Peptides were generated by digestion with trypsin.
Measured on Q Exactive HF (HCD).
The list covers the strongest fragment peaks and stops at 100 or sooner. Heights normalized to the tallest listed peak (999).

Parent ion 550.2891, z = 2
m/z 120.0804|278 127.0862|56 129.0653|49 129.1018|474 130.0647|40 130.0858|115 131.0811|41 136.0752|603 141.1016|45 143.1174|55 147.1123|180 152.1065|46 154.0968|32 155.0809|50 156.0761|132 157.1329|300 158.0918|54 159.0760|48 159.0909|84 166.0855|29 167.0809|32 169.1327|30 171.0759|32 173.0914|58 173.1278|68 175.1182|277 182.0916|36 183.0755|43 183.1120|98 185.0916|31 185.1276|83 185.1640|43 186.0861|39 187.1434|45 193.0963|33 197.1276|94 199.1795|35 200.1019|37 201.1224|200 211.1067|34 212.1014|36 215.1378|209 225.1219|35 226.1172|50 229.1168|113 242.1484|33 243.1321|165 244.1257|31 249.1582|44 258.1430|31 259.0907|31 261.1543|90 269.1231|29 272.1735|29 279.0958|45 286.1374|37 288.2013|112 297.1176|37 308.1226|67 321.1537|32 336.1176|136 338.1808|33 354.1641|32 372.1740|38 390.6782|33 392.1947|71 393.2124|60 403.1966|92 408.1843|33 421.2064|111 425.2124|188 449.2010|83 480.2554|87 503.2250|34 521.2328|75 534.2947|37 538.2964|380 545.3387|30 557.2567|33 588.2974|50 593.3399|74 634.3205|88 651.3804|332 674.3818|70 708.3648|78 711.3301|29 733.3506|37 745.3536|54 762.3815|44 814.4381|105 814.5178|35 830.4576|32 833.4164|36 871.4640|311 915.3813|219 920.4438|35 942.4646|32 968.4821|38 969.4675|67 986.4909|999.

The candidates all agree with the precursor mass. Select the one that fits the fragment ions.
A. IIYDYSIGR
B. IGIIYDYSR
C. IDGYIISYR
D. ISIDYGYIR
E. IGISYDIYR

Selected: C, IDGYIISYR. For the b and y ions, the match counts are 2 for A, 3 for B, 11 for C, 4 for D and 4 for E.

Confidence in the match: confident
Assignments: 136.0752: imm. Y; 158.0918: y1-17; 175.1182: y1; 201.1224: a2; 211.1067: b2-18; 229.1168: b2; 258.1430: a3; 286.1374: b3; 321.1537: y2-17; 336.1176: internal DGY; 338.1808: y2; 408.1843: y3-17; 421.2064: a4; 425.2124: y3; 449.2010: b4; 538.2964: y4; 651.3804: y5; 814.4381: y6; 871.4640: y7; 968.4821: y8-18; 969.4675: y8-17; 986.4909: y8
Probably co-isolated: LEEAGGATSAQIEMNK (3+), giving 147.1123: y1; 243.1321: b2; 261.1543: y2; 372.1740: b3; 392.1947: y3; 521.2328: y4; 557.2567: b6; 634.3205: y5; 762.3815: y6; 833.4164: y7; 920.4438: y8